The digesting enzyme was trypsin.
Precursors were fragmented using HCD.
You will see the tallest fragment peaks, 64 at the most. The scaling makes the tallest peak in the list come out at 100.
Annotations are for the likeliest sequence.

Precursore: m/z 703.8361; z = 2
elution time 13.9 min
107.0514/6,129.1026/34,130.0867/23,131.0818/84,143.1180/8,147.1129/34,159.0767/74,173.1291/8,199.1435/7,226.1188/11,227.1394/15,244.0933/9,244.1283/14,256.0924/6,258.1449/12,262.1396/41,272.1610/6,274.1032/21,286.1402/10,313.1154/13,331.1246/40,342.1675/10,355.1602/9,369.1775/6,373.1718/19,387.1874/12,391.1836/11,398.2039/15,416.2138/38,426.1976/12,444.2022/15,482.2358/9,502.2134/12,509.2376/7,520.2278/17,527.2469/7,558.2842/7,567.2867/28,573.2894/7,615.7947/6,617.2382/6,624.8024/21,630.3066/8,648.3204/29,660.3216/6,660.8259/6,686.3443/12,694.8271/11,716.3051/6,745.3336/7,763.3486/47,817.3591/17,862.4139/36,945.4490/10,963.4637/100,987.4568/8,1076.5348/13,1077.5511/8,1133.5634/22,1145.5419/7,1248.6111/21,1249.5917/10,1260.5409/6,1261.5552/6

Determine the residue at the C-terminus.
It is lysine (K).

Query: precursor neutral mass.
Computed: 1405.658 Da. Method: (m/z − 1.00728) × 2.

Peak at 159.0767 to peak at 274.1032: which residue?
Subtraction gives 115.0265, which matches the residue mass of aspartate (D) (115.0269).

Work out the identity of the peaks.
147.11 is y1 | 262.14 is y2 | 391.18 is y3 | 520.23 is y4 | 648.32 is y5 | 763.35 is y6 | 862.41 is y7 | 963.46 is y8 | 482.24 is y8^2 | 1076.53 is y9 | 1133.56 is y10 | 567.29 is y10^2 | 1248.61 is y11 | 624.80 is y11^2 | 660.32 is y12^2 | 159.08 is b2 | 274.10 is b3 | 331.12 is b4 | 1145.54 is b11 | 129.10 is y1-H2O | 130.09 is y1-NH3 | 244.13 is y2-H2O | 373.17 is y3-H2O | 502.21 is y4-H2O | 630.31 is y5-H2O | 745.33 is y6-H2O | 945.45 is y8-H2O | 558.28 is y10-H2O^2 | 615.79 is y11-H2O^2 | 256.09 is b3-H2O | 313.12 is b4-H2O | 426.20 is b5-H2O | 527.25 is b6-H2O | 131.08 is a2 | 694.83 is precursor-H2O^2 | 244.09 is internal ADG | 258.14 is internal KE | 272.16 is internal GLT | 286.14 is internal DGL | 369.18 is internal KEE-H2O | 387.19 is internal KEE | 660.83 is y12^2 M+1

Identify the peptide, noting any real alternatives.
SADGLTVDKEEDK (prob. 0.99)